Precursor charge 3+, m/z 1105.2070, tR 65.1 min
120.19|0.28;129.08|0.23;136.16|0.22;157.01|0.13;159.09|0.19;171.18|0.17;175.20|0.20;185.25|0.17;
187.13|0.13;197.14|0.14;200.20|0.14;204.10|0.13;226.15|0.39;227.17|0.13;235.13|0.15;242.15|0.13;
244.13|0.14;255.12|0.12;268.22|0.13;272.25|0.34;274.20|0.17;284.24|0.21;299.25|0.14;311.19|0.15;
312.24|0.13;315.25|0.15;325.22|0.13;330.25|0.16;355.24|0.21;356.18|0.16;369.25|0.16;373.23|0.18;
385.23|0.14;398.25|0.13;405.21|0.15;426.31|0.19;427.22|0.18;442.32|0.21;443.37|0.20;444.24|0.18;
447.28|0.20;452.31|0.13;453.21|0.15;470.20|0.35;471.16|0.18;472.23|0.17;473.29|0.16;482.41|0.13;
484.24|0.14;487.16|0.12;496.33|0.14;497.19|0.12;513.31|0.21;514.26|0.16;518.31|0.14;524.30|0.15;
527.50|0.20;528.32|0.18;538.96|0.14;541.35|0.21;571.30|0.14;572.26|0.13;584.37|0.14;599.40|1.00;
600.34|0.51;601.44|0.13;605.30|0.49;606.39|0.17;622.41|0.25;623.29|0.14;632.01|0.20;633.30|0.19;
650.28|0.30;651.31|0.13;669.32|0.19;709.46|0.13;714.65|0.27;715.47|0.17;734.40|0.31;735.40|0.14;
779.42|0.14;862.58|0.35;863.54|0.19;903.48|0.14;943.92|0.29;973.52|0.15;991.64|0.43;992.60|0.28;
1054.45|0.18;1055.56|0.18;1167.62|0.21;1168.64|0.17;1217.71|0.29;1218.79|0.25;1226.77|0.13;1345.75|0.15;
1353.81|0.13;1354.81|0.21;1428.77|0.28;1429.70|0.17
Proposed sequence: SPVNDHPFC[Carbamidomethyl]LFNPQEDAQILEKEYGIPR (near certain, 99%)
Formula: C148H221N39O46S; Error: +3.6 ppm; Intensity explained: 38%; From protein: Serine/threonine kinase YeaG (yeaG, P0ACY5); Stretches of unproven order: S1-P2, P7-C9, F11-N12, P13-A17
Assignments: 120.19 immonium F, 136.16 immonium Y, 175.20 y1, 185.25 b2, 272.25 y2, 284.24 b3, 385.23 y3, 398.25 b4, 442.32 y4, 496.33 y8 2+ or b5-NH3, 513.31 b5, 584.37 b10 2+, 605.30 y5, 606.39 y5 13C, 622.41 a6, 633.30 b6-NH3, 650.28 b6, 651.31 b6 13C, 734.40 y6, 735.40 y6 13C, 862.58 y7, 863.54 y7 13C, 991.64 y8, 992.60 y8 13C, 1054.45 b9, 1167.62 b10, 1168.64 b10 13C, 1217.71 y10, 1218.79 y10 13C, 1226.77 b21 2+, 1345.75 y11, 1428.77 b12, 1429.70 b12 13C

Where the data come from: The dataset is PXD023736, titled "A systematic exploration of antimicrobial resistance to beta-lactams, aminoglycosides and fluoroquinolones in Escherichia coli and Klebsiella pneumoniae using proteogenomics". The sample originates from Escherichia coli. Sample details: material: cell pellet; medium: Mueller-Hinton II broth; time: overnight culture. Digestion enzyme: trypsin. The measurements used Orbitrap Fusion Lumos as the mass spectrometer and HCD for fragmentation. MS2 resolution: low (0.5 m/z tolerance).